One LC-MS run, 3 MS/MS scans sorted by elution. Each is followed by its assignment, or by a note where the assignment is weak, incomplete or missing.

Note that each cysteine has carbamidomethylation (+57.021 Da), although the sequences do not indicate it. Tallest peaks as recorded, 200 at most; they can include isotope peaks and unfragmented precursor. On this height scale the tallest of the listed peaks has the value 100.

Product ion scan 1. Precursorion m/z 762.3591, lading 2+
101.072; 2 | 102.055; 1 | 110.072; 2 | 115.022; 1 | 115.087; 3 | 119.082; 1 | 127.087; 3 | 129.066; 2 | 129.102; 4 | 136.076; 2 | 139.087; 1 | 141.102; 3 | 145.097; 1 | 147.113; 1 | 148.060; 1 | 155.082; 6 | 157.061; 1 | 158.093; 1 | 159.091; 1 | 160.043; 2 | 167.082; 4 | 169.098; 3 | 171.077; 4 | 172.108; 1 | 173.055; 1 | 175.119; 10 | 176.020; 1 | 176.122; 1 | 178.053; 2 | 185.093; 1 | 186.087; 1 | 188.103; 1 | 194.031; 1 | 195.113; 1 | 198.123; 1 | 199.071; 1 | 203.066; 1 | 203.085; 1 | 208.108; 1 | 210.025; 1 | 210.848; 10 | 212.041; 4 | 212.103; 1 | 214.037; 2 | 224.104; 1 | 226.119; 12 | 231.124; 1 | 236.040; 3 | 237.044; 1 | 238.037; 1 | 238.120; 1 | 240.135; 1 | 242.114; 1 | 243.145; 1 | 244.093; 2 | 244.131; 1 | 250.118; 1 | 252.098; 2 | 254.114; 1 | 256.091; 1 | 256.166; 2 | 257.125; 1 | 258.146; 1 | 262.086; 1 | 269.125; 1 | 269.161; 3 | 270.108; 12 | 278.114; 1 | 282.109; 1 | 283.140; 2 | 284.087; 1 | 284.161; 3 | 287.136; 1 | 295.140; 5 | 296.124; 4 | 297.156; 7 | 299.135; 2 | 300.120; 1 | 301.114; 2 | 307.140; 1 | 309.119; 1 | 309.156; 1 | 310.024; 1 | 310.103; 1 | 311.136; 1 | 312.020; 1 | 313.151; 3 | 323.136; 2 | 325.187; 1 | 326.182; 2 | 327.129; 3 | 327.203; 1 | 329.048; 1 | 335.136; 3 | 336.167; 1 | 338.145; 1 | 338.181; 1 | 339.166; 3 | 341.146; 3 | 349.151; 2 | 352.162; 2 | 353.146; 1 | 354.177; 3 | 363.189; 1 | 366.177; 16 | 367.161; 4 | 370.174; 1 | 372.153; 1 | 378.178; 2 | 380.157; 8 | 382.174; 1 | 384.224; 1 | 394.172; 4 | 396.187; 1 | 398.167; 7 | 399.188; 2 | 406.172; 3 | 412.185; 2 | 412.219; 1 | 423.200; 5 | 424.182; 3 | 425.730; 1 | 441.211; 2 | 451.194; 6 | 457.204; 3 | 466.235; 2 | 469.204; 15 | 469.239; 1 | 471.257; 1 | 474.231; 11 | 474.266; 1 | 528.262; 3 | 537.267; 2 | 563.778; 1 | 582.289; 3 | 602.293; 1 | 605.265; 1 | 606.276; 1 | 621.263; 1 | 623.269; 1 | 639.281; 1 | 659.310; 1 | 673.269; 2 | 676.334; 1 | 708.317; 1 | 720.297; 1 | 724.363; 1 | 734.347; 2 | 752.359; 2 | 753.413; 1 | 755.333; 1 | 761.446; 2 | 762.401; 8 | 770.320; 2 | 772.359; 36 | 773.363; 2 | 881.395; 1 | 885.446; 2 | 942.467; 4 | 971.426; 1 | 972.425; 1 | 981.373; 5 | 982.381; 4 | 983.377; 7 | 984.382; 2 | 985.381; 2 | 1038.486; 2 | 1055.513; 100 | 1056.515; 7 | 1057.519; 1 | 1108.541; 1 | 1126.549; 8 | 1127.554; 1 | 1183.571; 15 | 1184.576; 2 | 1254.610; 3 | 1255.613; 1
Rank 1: DGPAGAP[Oxidation]GLP[Oxidation]GQP[Oxidation]GER
Assignment confidence: medium, 75%
Other contenders: another sequence or form (very low, 25%)
Matched peaks: 101.072 = immonium Q, 102.055 = immonium E, 127.087 = int(GP-CO), 129.066 = int(AG), 141.102 = int(PA-CO), 155.082 = int(GP), 158.093 = y1-NH3, 169.098 = int(PA), 171.077 = int(P[Oxidation]G), 173.055 = b2, 175.119 = y1, 176.122 = y1 isotope, 185.093 = int(AP[Oxidation]), 186.087 = int(GQ), 226.119 = int(GPA), 242.114 = a3, 252.098 = b3-H2O, 270.108 = b3, 282.109 = int(P[Oxidation]GE-H2O), 283.140 = int(GPAG), 284.161 = int(P[Oxidation]GL), 287.136 = y2-NH3, 297.156 = int(PAGA), 299.135 = int(P[Oxidation]GQ), 300.120 = int(P[Oxidation]GE), 313.151 = a4, 323.136 = b4-H2O, 341.146 = b4, 370.174 = a5, 380.157 = b5-H2O, 398.167 = b5, 412.185 = int(P[Oxidation]GQP[Oxidation]), 412.219 = int(LP[Oxidation]GQ), 441.211 = a6, 451.194 = b6-H2O, 457.204 = y4-NH3, 469.204 = b6, 474.231 = y4, 528.262 = y10^2, 563.778 = y11^2, 582.289 = int(P[Oxidation]GLP[Oxidation]GQ), 602.293 = y5, 621.263 = b8-H2O, 659.310 = y6, 676.334 = y14^2, 724.363 = a9, 734.347 = b9-H2O, 752.359 = b9, 755.333 = y7-NH3, 772.359 = y7, 773.363 = y7 isotope, 885.446 = y8, 942.467 = y9, 1038.486 = y10-NH3, 1055.513 = y10, 1056.515 = y10 isotope, 1057.519 = y10 2nd isotope, 1108.541 = y11-H2O, 1126.549 = y11, 1127.554 = y11 isotope, 1183.571 = y12, 1184.576 = y12 isotope, 1254.610 = y13, 1255.613 = y13 isotope

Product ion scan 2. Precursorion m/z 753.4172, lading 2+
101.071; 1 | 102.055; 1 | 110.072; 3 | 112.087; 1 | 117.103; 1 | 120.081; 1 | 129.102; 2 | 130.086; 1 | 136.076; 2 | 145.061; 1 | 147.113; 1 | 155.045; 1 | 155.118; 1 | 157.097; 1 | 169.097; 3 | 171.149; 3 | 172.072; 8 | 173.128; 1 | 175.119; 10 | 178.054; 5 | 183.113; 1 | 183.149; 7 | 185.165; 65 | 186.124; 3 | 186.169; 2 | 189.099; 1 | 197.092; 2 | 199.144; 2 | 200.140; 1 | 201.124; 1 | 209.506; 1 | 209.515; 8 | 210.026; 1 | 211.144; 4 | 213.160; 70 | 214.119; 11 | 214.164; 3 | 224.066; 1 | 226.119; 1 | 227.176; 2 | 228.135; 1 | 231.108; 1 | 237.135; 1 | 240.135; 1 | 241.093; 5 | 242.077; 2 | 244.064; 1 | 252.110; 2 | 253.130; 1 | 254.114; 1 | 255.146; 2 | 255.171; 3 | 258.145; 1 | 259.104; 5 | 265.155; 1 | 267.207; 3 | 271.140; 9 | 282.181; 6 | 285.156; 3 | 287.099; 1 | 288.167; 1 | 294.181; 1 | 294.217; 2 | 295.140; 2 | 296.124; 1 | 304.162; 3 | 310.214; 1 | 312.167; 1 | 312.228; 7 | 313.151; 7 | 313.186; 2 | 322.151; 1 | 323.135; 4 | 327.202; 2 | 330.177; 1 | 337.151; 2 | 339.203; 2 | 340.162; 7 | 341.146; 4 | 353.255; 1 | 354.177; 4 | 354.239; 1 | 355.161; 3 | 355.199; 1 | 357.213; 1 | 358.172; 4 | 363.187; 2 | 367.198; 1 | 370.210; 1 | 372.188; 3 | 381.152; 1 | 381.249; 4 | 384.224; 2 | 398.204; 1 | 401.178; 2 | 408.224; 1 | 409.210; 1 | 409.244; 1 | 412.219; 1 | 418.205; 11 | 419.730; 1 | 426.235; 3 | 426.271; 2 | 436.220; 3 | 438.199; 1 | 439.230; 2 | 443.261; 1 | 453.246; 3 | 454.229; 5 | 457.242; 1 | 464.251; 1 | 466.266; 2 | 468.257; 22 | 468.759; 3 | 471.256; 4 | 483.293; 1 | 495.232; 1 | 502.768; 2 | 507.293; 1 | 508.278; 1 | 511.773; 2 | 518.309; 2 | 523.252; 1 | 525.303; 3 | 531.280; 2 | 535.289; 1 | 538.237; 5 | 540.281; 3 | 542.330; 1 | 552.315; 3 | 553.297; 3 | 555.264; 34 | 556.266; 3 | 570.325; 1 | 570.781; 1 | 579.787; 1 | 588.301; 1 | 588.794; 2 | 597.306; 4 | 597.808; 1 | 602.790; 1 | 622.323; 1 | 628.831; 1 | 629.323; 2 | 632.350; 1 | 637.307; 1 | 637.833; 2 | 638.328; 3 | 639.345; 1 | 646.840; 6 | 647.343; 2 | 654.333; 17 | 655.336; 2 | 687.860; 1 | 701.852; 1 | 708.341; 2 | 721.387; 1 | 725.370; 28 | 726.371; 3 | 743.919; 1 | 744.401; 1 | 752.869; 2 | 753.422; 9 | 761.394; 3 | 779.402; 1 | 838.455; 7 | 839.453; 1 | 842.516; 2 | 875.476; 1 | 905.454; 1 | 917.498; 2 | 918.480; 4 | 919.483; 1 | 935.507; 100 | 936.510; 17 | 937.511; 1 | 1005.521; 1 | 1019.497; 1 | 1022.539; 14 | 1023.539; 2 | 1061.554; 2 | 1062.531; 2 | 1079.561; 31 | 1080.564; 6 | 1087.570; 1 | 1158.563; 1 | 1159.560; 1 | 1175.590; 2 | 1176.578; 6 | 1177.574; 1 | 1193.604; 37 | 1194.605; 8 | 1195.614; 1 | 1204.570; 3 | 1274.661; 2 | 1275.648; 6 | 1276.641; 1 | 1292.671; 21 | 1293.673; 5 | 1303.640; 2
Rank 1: LVVNGSPIAVHNER picked at isotope +1
Assignment confidence: high, 99%
Elemental formula: C65H109N21O20 | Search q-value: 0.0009 | Residues the ladder does not order: L1-V2
Matched peaks: 102.055 = immonium E, 110.072 = immonium H, 112.087 = immonium R-NH3, 145.061 = int(GS), 171.149 = int(VV-CO), 172.072 = int(NG), 175.119 = y1, 183.149 = int(PI-CO), 185.165 = a2, 186.124 = int(VN-CO), 186.169 = a2 isotope, 199.144 = int(VV), 211.144 = int(PI), 213.160 = b2, 214.119 = int(VN), 214.164 = b2 isotope, 237.135 = int(VH), 241.093 = int(NGS-H2O), 252.110 = int(HN), 259.104 = int(NGS), 271.140 = int(VNG), 282.181 = int(PIA), 294.217 = b3-H2O, 304.162 = y2, 312.228 = b3, 313.186 = int(VVN), 355.199 = int(GSPI), 358.172 = int(VNGS), 370.210 = int(VVNG), 381.152 = int(HNE), 381.249 = int(PIAV), 401.178 = y3-NH3, 409.244 = b4-NH3, 418.205 = y3, 419.730 = y7^2, 426.271 = b4, 466.266 = b5-NH3, 468.257 = y8^2, 468.759 = y8^2 isotope, 483.293 = b5, 502.768 = y9-H2O^2, 511.773 = y9^2, 518.309 = int(PIAVH), 531.280 = y10-H2O^2, 538.237 = y4-NH3, 540.281 = y10^2, 542.330 = a6, 552.315 = b6-H2O, 553.297 = b6-NH3, 555.264 = y4, 556.266 = y4 isotope, 570.325 = b6, 588.301 = y11-H2O^2, 588.794 = y11-NH3^2, 597.306 = y11^2, 597.808 = y11^2 isotope, 632.350 = int(PIAVHN), 637.307 = y5-NH3, 637.833 = y12-H2O^2, 638.328 = y12-NH3^2, 646.840 = y12^2, 647.343 = y12^2 isotope, 654.333 = y5, 655.336 = y5 isotope, 687.860 = y13-NH3^2, 708.341 = y6-NH3, 725.370 = y6, 726.371 = y6 isotope, 744.401 = prec-NH3^2, 838.455 = y7, 839.453 = y7 isotope, 917.498 = y8-H2O, 918.480 = y8-NH3, 919.483 = y8-NH3 isotope, 935.507 = y8, 936.510 = y8 isotope, 937.511 = y8 2nd isotope, 1005.521 = y9-NH3, 1022.539 = y9, 1023.539 = y9 isotope, 1061.554 = y10-H2O, 1062.531 = y10-NH3, 1079.561 = y10, 1080.564 = y10 isotope, 1175.590 = y11-H2O, 1176.578 = y11-NH3, 1177.574 = y11-NH3 isotope, 1193.604 = y11, 1194.605 = y11 isotope, 1195.614 = y11 2nd isotope, 1274.661 = y12-H2O, 1275.648 = y12-NH3, 1276.641 = y12-NH3 isotope, 1292.671 = y12, 1293.673 = y12 isotope

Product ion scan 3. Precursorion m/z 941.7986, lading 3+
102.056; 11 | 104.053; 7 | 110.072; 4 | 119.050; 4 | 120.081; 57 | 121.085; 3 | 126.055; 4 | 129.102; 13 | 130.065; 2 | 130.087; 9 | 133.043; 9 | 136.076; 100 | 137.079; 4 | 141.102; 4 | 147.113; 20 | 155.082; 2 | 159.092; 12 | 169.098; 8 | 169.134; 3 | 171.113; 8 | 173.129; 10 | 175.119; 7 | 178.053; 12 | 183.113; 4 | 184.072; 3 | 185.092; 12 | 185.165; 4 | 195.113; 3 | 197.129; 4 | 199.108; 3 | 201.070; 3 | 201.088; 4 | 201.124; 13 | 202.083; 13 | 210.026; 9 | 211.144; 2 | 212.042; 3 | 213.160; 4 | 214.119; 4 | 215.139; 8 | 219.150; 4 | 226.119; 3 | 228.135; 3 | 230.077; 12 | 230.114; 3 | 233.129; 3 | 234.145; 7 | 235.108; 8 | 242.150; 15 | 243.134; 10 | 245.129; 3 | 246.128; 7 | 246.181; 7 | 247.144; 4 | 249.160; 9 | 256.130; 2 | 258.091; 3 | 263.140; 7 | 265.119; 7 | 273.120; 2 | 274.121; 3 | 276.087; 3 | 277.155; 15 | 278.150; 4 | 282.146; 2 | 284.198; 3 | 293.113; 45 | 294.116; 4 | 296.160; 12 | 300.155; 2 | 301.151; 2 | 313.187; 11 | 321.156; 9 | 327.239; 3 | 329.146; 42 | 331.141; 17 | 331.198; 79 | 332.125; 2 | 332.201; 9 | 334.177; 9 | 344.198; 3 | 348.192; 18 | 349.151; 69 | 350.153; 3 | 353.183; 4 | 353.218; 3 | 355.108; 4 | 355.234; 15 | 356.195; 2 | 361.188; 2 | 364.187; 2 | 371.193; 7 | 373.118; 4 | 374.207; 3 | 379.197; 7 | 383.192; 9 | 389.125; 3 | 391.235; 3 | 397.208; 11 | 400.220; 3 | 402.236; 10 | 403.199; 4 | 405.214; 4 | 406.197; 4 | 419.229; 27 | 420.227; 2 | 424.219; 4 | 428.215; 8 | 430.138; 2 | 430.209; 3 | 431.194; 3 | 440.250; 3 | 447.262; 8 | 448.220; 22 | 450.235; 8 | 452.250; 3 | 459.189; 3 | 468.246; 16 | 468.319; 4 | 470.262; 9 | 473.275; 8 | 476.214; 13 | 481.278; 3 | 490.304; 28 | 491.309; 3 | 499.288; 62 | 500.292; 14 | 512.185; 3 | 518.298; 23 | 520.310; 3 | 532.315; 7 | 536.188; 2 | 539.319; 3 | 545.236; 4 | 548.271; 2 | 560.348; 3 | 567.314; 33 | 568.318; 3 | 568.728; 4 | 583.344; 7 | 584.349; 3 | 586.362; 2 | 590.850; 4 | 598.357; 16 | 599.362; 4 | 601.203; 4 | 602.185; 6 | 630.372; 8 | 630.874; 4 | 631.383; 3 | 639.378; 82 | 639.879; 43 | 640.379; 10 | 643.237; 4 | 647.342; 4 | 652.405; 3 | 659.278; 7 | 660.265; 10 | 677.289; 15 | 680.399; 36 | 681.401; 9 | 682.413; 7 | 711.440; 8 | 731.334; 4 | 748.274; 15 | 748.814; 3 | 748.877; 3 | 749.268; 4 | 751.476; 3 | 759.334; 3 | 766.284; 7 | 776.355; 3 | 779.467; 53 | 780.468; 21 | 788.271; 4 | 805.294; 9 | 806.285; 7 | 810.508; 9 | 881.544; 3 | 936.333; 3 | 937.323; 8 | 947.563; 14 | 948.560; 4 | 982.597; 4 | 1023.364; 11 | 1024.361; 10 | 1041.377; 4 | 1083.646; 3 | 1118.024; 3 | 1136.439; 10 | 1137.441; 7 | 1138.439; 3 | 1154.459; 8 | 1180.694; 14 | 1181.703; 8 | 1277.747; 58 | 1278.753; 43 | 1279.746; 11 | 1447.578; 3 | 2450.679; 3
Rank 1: ETCGGNFGMSIYEVPPTTAVIVPAPSK picked at isotope +1
Assignment confidence: high, 99%
Elemental formula: C125H196N30O40S2 | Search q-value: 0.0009 | Protein: WSC domain-containing protein (BOX15_Mlig011934g4, A0A267GGD4) | Taxon: Macrostomum lignano | Residues the ladder does not order: E1-F7, G8-S10, Y12-V14
Matched peaks: 102.056 = a1, 104.053 = immonium M, 120.081 = immonium F, 121.085 = immonium F isotope, 129.102 = y1-H2O, 130.087 = y1-NH3, 133.043 = immonium C(cam), 136.076 = immonium Y, 137.079 = immonium Y isotope, 141.102 = int(PA-CO), 147.113 = y1, 169.098 = int(PA), 169.134 = int(VP-CO), 171.113 = int(AV), 173.129 = int(SI-CO), 183.113 = int(SI-H2O), 185.092 = int(PS), 185.165 = int(VI-CO), 195.113 = int(PP), 197.129 = int(VP), 199.108 = int(PT), 201.124 = int(SI), 213.160 = int(VI), 234.145 = y2, 249.160 = int(IY-CO), 256.130 = int(APS), 265.119 = int(YE-CO), 277.155 = int(IY), 278.150 = int(PPT-H2O), 282.146 = int(PTT-H2O), 284.198 = int(AVI), 293.113 = int(YE), 294.116 = int(YE) isotope, 296.160 = int(PPT), 300.155 = int(PTT), 313.187 = y3-H2O, 331.198 = y3, 332.201 = y3 isotope, 353.183 = int(PAPS), 364.187 = int(SIY), 371.193 = int(PTTA), 373.118 = b3-H2O, 389.125 = int(CGGN), 397.208 = int(PPTT), 402.236 = y4, 406.197 = int(IYE), 430.138 = b4-H2O, 468.246 = int(PPTTA), 470.262 = int(PTTAV), 481.278 = y5-H2O, 499.288 = y5, 500.292 = y5 isotope, 567.314 = int(PPTTAV), 568.318 = int(PPTTAV) isotope, 583.344 = int(PTTAVI), 584.349 = int(PTTAVI) isotope, 590.850 = y12^2, 598.357 = y6, 599.362 = y6 isotope, 601.203 = b6-H2O, 602.185 = b6-NH3, 630.372 = y13-H2O^2, 630.874 = y13-H2O^2 isotope, 639.378 = y13^2, 639.879 = y13^2 isotope, 640.379 = y13^2 2nd isotope, 680.399 = y14-NH3^2, 711.440 = y7, 748.274 = b7-H2O, 766.284 = b7, 805.294 = b8-H2O, 806.285 = b8-NH3, 810.508 = y8, 881.544 = y9, 936.333 = b9-H2O, 937.323 = b9-NH3, 982.597 = y10, 1023.364 = b10-H2O, 1024.361 = b10-H2O isotope, 1041.377 = b10, 1083.646 = y11, 1154.459 = b11, 1180.694 = y12, 1181.703 = y12 isotope, 1277.747 = y13, 1278.753 = y13 isotope, 1279.746 = y13 2nd isotope

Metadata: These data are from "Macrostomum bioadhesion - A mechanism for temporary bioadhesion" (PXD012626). Derived from Macrostomum lignano. Experimental condition: strain: DV1; material: tail tissue; extract: deglycosylated. The protease here was trypsin. Fragment spectra were generated by HCD and measured on Q Exactive.